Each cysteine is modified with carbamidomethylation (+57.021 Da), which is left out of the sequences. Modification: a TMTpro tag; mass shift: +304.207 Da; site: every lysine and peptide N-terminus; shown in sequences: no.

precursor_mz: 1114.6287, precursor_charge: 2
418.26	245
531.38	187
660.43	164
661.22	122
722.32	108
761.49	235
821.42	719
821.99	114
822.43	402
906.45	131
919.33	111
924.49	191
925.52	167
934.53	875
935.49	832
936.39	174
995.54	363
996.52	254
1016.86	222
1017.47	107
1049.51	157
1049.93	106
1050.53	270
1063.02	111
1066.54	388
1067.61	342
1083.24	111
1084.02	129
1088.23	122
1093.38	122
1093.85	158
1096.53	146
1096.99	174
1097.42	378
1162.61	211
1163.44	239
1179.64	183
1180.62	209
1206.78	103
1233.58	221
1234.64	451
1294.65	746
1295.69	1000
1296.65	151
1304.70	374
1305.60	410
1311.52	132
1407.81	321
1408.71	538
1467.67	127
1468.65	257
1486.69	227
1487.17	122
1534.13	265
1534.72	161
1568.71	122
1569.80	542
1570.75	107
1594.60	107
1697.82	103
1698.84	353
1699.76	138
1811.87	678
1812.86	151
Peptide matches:
* ILETYAALDIPYVVTSR - very strong
Mass error: +0.2 ppm | Share of listed intensity explained: 37% | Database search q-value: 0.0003 | Protein: Small ribosomal subunit biogenesis GTPase RsgA (rsgA, A0A291QFY2) | Taxon: Streptomyces formicae | Neutral mass: 2227.243 Da | Residues the ladder does not order: P11-R17
Fragment matches:
ion	m/z
y(8)	934.53
b(9)	1294.65
y(7)	821.42
b(7)	1066.54
y(12)	1304.70
b(6)	995.54
b(10)	1407.81
b(6) isotope	996.52
b(1)	418.26
b(4)	761.49
y(11)	1233.58
y(10)	1162.61
b(5)	924.49
b(2)	531.38
b(8)	1179.64
b(3)	660.43
y(9)	1049.51
b(5)-H2O	906.45
y(13)	1467.67
y(14)	1568.71
y(15)	1697.82

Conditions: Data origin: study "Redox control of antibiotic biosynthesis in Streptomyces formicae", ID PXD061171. Material from Streptomyces formicae was analysed. Sample details: material: whole-cell biomass; medium: SFM agar; time: 5 days growth. For digestion, trypsin was used. MS/MS on Orbitrap Eclipse, fragmentation by CID. The fragment scans are low resolution (about ±0.5 m/z).